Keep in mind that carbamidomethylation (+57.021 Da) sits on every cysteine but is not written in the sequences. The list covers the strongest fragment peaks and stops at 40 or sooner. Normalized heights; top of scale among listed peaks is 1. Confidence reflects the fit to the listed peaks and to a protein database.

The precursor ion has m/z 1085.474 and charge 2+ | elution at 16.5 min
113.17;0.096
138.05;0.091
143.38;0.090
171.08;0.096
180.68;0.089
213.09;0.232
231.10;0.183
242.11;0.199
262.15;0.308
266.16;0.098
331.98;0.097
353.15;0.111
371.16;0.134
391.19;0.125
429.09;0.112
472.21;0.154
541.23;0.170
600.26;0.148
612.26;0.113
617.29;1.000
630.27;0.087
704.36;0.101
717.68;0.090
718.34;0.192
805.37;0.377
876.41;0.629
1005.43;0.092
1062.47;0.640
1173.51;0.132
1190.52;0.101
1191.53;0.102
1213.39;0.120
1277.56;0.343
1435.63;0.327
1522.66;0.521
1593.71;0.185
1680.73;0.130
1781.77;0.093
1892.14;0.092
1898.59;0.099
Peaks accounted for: 262.15 = y2 +SR; 391.19 = y3 +E; 617.29 = y5 +PE; 718.34 = y6 +T; 805.37 = y7 +S; 876.41 = y8 +A; 1062.47 = y10 +GE; 1190.52 = y11 +Q; 1277.56 = y12 +S; 1435.63 = y14 +GT; 1522.66 = y15 +S; 1593.71 = y16 +A; 1680.73 = y17 +S; 1781.77 = y18 +T; 600.26 = y5-NH3; 1173.51 = y11-NH3; 242.11 = b3-H2O; 371.16 = b4-H2O; 472.21 = b5-H2O; 630.27 = b7-H2O; 213.09 = internal TE-H2O; 231.10 = internal TE
Peptide: ASTETSASGTSQGEASTPEESR (confidence 0.99)
Modifications: none; Chemical formula: C83H136N26O42; Theoretical neutral mass: 2168.9305 Da; Intensity explained: 77%; Bonds covered: 14 of 21; From protein: E3 ubiquitin-protein ligase HUWE1 (HUWE1, Q7Z6Z7); Residues: 2019-2040; Precursor neutral mass: 2168.933 Da

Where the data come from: Species of origin: Homo sapiens. The sample: clinical group: histologically normal; time: adult; material: adrenal gland; extract: basic reversed-phase peptide fractionation; method: basic reversed-phase fractionation, LTQ Orbitrap Velos; fraction: 36. Tandem mass spectra were obtained by HCD.